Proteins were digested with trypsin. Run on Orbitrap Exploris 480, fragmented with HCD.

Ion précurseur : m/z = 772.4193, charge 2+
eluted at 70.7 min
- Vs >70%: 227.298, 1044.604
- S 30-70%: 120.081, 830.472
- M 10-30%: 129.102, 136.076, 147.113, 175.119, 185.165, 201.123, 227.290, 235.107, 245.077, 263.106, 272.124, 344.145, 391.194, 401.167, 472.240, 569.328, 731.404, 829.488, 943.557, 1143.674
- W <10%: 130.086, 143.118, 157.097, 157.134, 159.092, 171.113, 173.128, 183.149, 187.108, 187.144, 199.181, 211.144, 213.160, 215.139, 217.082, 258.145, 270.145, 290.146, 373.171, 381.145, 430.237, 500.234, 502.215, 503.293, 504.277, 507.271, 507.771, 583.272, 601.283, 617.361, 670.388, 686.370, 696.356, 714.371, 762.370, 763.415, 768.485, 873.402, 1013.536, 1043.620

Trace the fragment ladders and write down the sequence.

The precursor ion at m/z 772.4193 carries charge 2+, so its neutral mass is 1542.824 Da.

For the y series, read from the C-terminus and start from water plus a proton (19.018):
y1 175.119: +156.101 = R
y2 290.146: +115.027 = a mass that would fit D
y3 391.194: +101.048 = T
y4 504.277: +113.083 = L/I
y5 617.361: +113.084 = L/I
y6 731.404: +114.043 = N
y7 830.472: +99.068 = V
y8 943.557: +113.085 = L/I
y9 1044.604: +101.047 = T
y10 1143.674: +99.070 = V
Last y ion to whole peptide (MH+): 400.16 = a gap, not read here

b series, read from the N-terminus, starting from a proton (1.007):
b? 157.097: +156.090 = a gap that fits R, or G + V (order open)
b? 272.124: +115.027 = D
b? 401.167: +129.043 = E
b? 500.234: +99.067 = V
b? 601.283: +101.049 = T
b? 714.371: +113.088 = L/I

These steps get as far as [gap 156.090]DEVTLVNLLT[gap 115.027]R, leaving the gaps open. Leu and Ile weigh the same, so both are written L.

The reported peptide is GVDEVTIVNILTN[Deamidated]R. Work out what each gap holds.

156.090: GV, 156.090 by calculation
115.027: N[Deamidated], 115.027 by calculation
The peptide's calculated mass is 1542.825 Da.

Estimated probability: 0.99
Peaks accounted for: 129.102 = a2; 157.097 = b2; 175.119 = y1; 272.124 = b3; 290.146 = y2; 344.145 = internal VDE; 373.171 = a4; 391.194 = y3; 401.167 = b4; 472.240 = a5; 500.234 = b5; 504.277 = y4; 583.272 = b6-H2O; 601.283 = b6; 617.361 = y5; 686.370 = a7; 696.356 = b7-H2O; 714.371 = b7; 731.404 = y6; 763.415 = prec-H2O++; 830.472 = y7; 943.557 = y8; 1044.604 = y9; 1143.674 = y10